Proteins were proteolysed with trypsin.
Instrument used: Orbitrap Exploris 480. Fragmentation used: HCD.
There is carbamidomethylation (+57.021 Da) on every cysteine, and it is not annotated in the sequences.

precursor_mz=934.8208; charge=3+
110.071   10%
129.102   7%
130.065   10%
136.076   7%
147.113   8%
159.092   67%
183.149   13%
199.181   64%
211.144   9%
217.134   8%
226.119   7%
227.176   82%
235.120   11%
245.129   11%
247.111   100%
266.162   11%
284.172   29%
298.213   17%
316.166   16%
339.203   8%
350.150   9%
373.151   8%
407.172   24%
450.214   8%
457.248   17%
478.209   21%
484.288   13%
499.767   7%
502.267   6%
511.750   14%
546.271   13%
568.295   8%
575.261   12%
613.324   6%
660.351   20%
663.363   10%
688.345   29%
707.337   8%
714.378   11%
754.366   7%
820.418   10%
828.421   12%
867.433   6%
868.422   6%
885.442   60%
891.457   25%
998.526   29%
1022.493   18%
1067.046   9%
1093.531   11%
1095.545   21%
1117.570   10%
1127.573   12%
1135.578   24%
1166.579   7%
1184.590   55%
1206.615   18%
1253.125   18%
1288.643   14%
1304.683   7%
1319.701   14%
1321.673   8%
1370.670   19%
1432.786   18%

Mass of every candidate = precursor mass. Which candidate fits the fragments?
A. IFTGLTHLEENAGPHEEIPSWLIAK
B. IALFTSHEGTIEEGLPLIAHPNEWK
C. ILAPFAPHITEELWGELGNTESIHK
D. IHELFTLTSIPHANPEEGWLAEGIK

It's C: ILAPFAPHITEELWGELGNTESIHK. Match counts for b and y ions: 1 for A, 3 for B, 19 for C and 1 for D.

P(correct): 99%
Fragment annotation:
227.176	b2
159.092	imm W
199.181	a2
885.442	y8
1184.590	y11
284.172	y2
998.526	y9
660.351	b12++
1370.670	y12
1253.125	y22++
1432.786	b13
298.213	b3
316.166	internal-APF
1319.701	b12
1288.643	y23++
484.288	y4
828.421	y7
1127.573	y10
714.378	y6
266.162	y2-H2O
235.120	internal-PH
245.129	internal-PF
110.071	imm H
663.363	internal-PFAPHI
147.113	y1
217.134	internal-PF-CO
707.337	internal-PHITEE
373.151	internal-WGE
1166.579	y11-H2O
129.102	y1-H2O
499.767	y9++
868.422	y8-NH3
613.324	y5
867.433	y8-H2O